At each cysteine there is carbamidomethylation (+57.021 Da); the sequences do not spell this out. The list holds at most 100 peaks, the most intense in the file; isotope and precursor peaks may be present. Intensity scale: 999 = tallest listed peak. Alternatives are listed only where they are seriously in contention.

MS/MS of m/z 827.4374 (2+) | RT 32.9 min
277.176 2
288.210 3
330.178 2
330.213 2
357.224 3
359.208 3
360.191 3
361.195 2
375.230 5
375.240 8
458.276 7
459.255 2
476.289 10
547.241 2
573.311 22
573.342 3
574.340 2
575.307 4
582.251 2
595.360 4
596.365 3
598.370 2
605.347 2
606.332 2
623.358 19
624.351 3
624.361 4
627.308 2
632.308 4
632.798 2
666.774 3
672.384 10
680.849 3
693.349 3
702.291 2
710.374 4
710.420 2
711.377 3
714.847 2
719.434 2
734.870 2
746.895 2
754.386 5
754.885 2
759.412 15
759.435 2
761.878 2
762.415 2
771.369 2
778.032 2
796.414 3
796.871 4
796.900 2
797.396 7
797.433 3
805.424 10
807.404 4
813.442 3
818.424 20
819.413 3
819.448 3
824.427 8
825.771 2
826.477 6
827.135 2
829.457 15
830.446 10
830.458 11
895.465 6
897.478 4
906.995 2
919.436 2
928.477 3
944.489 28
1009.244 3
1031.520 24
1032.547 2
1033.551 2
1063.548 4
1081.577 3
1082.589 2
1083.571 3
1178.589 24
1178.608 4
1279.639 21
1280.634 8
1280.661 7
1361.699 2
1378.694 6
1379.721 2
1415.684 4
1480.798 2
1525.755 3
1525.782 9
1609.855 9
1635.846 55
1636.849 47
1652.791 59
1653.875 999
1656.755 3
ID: KFVTFSNASVGNNIR
Probability correct: 0.90
Modifications: none; Formula: C73H116N22O22; Share of listed intensity explained: 78%; Cleavages seen: 10 of 14; Measured neutral mass: 1652.860 Da; Stretches of unproven order: G11-R15
Annotation:
573.311,y5+
672.384,y6+
759.412,y7+
830.446,y8+
944.489,y9+
1031.520,y10+
1178.589,y11+
1279.639,y12+
1378.694,y13+
1525.782,y14+
375.240,b3+
476.289,b4+
623.358,b5+
824.427,b7+
895.465,b8+
1081.577,b10+
680.849,y13-H2O++
754.386,y14-H2O++
357.224,b3-H2O+
458.276,b4-H2O+
459.255,b4-NH3+
605.347,b5-H2O+
606.332,b5-NH3+
807.404,b7-NH3+
1063.548,b10-H2O+
595.360,a5+
818.424,parent-H2O++
1653.875,parent+
596.365,a5+ isotope
624.361,b5+ isotope
754.885,y14-H2O++ isotope
1082.589,b10+ isotope
1280.634,y12+ isotope

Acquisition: The sample analysed here came from Chryseobacterium nematophagum. Conditions of this sample: material: culture supernatant (secreted proteins); genotype: wild type; time: overnight culture; extract: TCA precipitation. Enzyme: trypsin. The instrument used was timsTOF HT.